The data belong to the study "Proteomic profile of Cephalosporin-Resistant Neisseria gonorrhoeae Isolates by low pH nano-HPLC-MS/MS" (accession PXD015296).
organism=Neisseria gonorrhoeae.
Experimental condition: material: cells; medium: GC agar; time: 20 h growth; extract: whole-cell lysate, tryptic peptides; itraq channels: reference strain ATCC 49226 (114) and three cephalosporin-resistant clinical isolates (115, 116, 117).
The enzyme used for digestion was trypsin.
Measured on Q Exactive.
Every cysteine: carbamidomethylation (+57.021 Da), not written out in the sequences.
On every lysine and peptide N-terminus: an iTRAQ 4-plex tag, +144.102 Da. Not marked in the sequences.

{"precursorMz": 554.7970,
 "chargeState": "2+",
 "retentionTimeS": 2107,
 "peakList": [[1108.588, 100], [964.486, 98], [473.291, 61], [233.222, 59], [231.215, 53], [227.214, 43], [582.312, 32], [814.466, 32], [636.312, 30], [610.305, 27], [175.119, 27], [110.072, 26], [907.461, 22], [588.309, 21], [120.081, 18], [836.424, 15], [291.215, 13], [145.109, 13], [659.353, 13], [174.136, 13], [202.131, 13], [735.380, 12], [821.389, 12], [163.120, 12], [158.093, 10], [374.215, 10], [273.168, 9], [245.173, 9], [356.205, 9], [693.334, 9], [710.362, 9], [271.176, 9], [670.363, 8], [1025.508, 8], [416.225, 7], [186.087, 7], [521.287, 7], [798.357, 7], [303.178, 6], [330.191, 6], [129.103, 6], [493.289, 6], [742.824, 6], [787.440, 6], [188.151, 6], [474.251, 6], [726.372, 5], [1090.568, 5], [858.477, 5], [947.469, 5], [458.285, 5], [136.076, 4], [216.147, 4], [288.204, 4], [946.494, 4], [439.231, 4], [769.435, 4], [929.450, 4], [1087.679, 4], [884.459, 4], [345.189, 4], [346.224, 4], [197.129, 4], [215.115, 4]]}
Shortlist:
* GATFDGQIR [secure]
Modified residues: only the fixed ones
Calculated monoisotopic mass: 1107.5795 Da
Mass error: -0.0 ppm
Backbone bonds with an ion: 8 of 8
From protein: LPS-assembly protein LptD (lptD, Q5F651)
Taxon: Neisseria gonorrhoeae
What each peak is:
  120.081 imm. F
  145.109 cleaved tag
  158.093 y1-NH3
  174.136 a1
  175.119 y1
  202.131 b1
  245.173 a2
  271.176 y2-NH3
  273.168 b2
  288.204 y2
  346.224 a3
  356.205 b3-H2O
  374.215 b3
  493.289 a4
  521.287 b4
  588.309 y5
  636.312 b5
  693.334 b6
  735.380 y6
  821.389 b7
  836.424 y7
  907.461 y8
  1108.588 precursor